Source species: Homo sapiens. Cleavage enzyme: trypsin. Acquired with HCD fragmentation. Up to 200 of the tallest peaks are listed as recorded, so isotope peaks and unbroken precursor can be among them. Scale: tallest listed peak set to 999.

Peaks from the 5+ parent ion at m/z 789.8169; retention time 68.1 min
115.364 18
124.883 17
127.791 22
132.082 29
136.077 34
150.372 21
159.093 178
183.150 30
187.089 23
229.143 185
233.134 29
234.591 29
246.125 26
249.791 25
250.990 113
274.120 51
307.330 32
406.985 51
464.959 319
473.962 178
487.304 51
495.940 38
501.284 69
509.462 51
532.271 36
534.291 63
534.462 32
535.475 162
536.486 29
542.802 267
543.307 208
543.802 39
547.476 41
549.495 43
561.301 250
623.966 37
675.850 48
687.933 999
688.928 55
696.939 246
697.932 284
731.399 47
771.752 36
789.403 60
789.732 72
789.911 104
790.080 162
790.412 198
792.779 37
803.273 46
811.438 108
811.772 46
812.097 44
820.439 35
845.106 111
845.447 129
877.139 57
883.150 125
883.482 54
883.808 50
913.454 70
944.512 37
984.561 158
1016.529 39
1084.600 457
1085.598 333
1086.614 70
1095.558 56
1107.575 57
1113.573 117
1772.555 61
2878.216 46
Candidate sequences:
* KPIGWDTDISWLTGEELHVEVLENVPLTTHNFVR [60%]
* something else [40%]
Labelled peaks: 1084.600 -> y9; 1085.598 -> y9+i; 542.802 -> y9²⁺; 543.307 -> y9²⁺+i; 159.093 -> imm(W); 845.447 -> y22³⁺+i; 1113.573 -> b10; 845.106 -> y22³⁺; 811.438 -> y21³⁺; 913.454 -> b8; 534.291 -> y9-NH3²⁺; 1095.558 -> b10-H2O; 811.772 -> y21³⁺+i